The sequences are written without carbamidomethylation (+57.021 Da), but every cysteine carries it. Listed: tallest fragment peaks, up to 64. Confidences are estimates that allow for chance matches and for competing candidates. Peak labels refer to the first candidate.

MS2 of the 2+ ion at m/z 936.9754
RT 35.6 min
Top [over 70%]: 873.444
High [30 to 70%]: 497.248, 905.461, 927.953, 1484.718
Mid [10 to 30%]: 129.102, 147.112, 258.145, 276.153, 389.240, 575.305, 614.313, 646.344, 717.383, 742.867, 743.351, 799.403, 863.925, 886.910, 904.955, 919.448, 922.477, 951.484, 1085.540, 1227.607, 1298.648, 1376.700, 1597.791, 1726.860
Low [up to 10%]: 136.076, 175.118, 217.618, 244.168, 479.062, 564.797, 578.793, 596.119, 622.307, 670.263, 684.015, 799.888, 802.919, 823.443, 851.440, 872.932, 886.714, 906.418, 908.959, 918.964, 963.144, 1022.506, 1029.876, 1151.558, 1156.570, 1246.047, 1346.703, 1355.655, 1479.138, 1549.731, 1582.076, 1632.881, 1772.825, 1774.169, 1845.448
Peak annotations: 147.112 = y(1) +K, 276.153 = y(2) +E, 389.240 = y(3) +L, 575.305 = y(5) +GE, 646.344 = y(6) +A, 717.383 = y(7) +A, 951.484 = y(9) +YA, 1022.506 = y(10) +A, 1376.700 = y(14), 497.248 = b(5), 851.440 = b(9), 922.477 = b(10) +A, 1085.540 = b(11) +Y, 1156.570 = b(12) +A, 578.793 = b(12)^2, 1227.607 = b(13) +A, 614.313 = b(13)^2, 1298.648 = b(14) +A, 1355.655 = b(15) +G, 1484.718 = b(16) +E, 742.867 = b(16)^2, 1597.791 = b(17) +L, 799.403 = b(17)^2, 1726.860 = b(18) +E, 863.925 = b(18)^2, 129.102 = y(1)-H2O, 258.145 = y(2)-H2O, 905.461 = b(10)-NH3, 823.443 = a(9), 927.953 = parent-H2O^2, 136.076 = immonium Y
Peptide: PRAGDSGPLAYAAAGELEK - secure, 99%
Modifications: none; Elemental formula: C81H129N23O28; Calculated mass: 1871.9377 Da; Precursor error: -0.8 ppm; Backbone bonds with an ion: 11 of 18; Precursor neutral mass: 1871.936 Da; Order taken from the database: P1-D5, S6-L9

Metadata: Sample details: run type: standard. Fragmentation mode: HCD. The sample consists of synthetic peptides.